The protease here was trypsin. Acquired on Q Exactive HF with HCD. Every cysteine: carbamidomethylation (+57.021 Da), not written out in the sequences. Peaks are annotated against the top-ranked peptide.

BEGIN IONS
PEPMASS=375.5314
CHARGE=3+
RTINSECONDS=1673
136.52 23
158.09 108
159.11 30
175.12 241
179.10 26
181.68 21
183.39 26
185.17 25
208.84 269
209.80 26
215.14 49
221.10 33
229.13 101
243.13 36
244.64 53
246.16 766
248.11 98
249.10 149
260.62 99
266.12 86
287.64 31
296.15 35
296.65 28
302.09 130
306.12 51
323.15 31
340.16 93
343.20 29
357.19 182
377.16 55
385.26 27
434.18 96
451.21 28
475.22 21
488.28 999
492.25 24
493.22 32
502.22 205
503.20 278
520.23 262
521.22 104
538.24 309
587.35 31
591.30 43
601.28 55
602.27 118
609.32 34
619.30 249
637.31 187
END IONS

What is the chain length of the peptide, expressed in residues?
Peptide length = 11 residues.

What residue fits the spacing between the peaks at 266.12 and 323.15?
Gap of 57.03 observed, consistent with residue mass 57.02 for glycine (G).

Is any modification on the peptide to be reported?
No modification to report.

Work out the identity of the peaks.
y1	175.12
y2	246.16
y4	488.28
y4^2	244.64
y5	587.35
b2	266.12
b3	323.15
b5	451.21
b6	538.24
b7	637.31
y1-17	158.09
y2-17	229.13
y3-18	357.19
y3-18^2	179.10
b2-18	248.11
b2-17	249.10
b3-17	306.12
b4-17	377.16
b5-17	434.18
b6-18	520.23
b6-18^2	260.62
b7-18	619.30
int. IE-28	215.14
int. IE	243.13

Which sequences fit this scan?
#1 QHGAGSVIEAR: 0.99

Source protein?
Translation initiation factor IF-2 (infB, A0A3Q8CMB6, Liquorilactobacillus nagelii), residues 446 to 456; it is shared, with other genes numbering 1.

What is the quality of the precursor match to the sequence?
Calculated m/z 375.5317 implies an error of -0.9 ppm.